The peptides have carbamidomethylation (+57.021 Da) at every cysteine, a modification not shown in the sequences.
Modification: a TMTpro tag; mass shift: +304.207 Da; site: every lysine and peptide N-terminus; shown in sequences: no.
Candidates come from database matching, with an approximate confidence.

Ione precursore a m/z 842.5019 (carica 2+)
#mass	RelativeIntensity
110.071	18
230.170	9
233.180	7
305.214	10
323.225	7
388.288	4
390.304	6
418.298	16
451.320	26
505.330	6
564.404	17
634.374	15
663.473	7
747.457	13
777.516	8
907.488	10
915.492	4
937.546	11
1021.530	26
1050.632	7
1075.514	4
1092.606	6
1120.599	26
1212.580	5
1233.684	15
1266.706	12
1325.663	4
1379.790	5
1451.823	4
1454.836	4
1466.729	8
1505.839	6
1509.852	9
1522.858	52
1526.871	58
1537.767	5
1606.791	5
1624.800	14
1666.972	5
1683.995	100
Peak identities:
precursor: 1683.995
y1: 451.320
b6: 1021.530
b7: 1120.599
y2: 564.404
b1: 418.298
b3: 634.374
b8: 1233.684
b4: 747.457
y8: 1266.706
y5: 937.546
whole tag: 305.214
b5: 907.488
y4: 777.516
y6: 1050.632
y3: 663.473
a1: 390.304
a7: 1092.606
b2: 505.330
Hits:
* LSELCNVLK (99%)
PTMs: only the fixed ones
Formula: C62[13C]14H132N14[15N]4O21S
Calculated monoisotopic mass: 1682.9886 Da
Error: +0.4 ppm
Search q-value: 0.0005
Neutral mass: 1682.989 Da
Order not shown by the fragments: none

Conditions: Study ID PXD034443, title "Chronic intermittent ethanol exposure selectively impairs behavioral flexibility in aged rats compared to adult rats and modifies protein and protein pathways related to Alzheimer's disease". The biological source of the sample is Rattus norvegicus. Conditions of this sample: material: hippocampus; time: aged (70 weeks old at start); tmt mix: ethanol gavage and water gavage rats; fraction: 13. Digestion protease: trypsin. Instrument: Q Exactive HF.